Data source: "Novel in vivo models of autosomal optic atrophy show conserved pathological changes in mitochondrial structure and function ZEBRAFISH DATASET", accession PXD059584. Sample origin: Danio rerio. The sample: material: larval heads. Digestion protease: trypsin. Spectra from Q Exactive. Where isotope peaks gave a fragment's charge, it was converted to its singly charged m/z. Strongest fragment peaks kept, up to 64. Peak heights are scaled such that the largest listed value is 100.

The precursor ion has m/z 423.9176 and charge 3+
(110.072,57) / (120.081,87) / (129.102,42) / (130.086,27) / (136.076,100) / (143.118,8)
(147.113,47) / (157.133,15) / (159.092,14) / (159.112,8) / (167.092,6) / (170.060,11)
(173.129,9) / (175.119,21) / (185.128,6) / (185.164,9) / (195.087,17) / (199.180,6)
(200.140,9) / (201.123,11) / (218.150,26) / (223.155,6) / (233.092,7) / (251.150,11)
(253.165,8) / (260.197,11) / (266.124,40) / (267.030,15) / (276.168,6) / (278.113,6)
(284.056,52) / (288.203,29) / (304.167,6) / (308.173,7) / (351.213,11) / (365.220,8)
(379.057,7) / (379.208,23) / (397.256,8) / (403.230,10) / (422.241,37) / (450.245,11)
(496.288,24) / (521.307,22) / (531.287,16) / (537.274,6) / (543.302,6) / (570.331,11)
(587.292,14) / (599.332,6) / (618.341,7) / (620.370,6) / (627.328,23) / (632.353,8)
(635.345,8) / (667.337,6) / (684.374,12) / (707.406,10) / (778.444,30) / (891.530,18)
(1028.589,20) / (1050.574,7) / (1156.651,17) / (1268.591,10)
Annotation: y1 = 147.113 | y2 = 218.150 | y3 = 365.220 | y4 = 422.241 | y5 = 521.307 | y6 = 620.370 | y7 = 707.406 | y8 = 778.444 | y9 = 891.530 | y10 = 1028.589 | y11(2+) = 543.302 | y12 = 1156.651 | b2 = 185.128 | b4 = 379.208 | y1-18 = 129.102 | y1-17 = 130.086 | y2-18 = 200.140 | y2-17 = 201.123 | b7-18 = 632.353 | a2 = 157.133 | a4 = 351.213 | int GH-28 = 167.092 | int GH = 195.087 | int HL-28 = 223.155 | int HL = 251.150 | int AGH = 266.124 | int VGF = 304.167 | int GHL = 308.173 | int VVGF = 403.230 | immonium H = 110.072 | immonium F = 120.081
Top hit: IAGHLASVVGFAK
Posterior probability: 90%
Other candidates: none
Modified residues: none
Monoisotopic mass: 1268.7241 Da
Precursor mass error: +5.4 ppm
Backbone bonds with an ion: 12 of 12
From protein: Solute carrier family 3 member 2b isoform X1 (slc3a2b, A0ACD6B586)
Species: Danio rerio
Observed mass: 1268.731 Da
Order not shown by the fragments: none